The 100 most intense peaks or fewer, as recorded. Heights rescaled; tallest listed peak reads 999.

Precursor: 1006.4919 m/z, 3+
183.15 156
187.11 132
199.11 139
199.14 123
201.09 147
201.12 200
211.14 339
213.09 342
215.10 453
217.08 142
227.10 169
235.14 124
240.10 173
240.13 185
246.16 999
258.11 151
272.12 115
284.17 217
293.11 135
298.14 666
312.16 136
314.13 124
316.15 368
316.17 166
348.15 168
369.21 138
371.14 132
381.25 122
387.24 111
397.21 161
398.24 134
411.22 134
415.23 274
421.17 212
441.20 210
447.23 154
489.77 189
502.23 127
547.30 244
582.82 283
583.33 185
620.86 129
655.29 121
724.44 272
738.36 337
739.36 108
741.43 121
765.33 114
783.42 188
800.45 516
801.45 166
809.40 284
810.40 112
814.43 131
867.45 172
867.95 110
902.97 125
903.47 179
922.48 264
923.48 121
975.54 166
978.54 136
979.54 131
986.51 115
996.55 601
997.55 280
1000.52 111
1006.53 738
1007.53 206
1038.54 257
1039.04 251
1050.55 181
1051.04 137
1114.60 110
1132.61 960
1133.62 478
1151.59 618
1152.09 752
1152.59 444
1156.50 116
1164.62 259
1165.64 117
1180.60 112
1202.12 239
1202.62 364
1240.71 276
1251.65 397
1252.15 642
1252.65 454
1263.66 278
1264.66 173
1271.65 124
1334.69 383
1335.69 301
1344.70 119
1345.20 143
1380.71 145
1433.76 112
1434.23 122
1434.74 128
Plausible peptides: {"VDTVYEQMVFAEATVAMPLIAGYAYHK": "90%"}
Modified residues: none | Formula: C139H209N31O40S2 | Calculated monoisotopic mass: 3016.4715 Da | Error: -5.8 ppm | Bond coverage: 12 of 26 | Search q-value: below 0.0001 | Source protein: Deoxyhypusine synthase-like protein (CT0011, Q8KGF7)
Peak assignments: 187.11 a_2, 215.10 b_2, 272.12 internal-AEA, 284.17 y_2, 298.14 b_3-H2O, 316.15 b_3, 348.15 internal-FAE, 397.21 b_4-H2O, 421.17 internal-YEQ, 447.23 y_3, 738.36 y_6, 739.36 y_6 M+1, 809.40 y_7, 810.40 y_7 M+1, 903.47 y_17++, 922.48 y_8, 923.48 y_8 M+1, 1132.61 y_10, 1133.62 y_10 M+1, 1263.66 y_11, 1264.66 y_11 M+1, 1334.69 y_12, 1335.69 y_12 M+1, 1433.76 y_13
Probable co-eluting peptide: APFVPLVASNPAVASVVTPESLAAGSAYDLVLDLQNNRR, 4+, precursor 1006.29. Ions: 316.17 b_3, 415.23 b_4, 724.44 b_7, 800.45 y_6, 996.55 b_10, 1240.71 y_10

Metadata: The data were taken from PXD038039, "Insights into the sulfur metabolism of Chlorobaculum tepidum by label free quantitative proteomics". The sample was obtained from Chlorobaculum tepidum TLS. Experimental condition: material: whole cell lysate; time: 20 hours post incubation. The protease here was trypsin. Frag. method: HCD.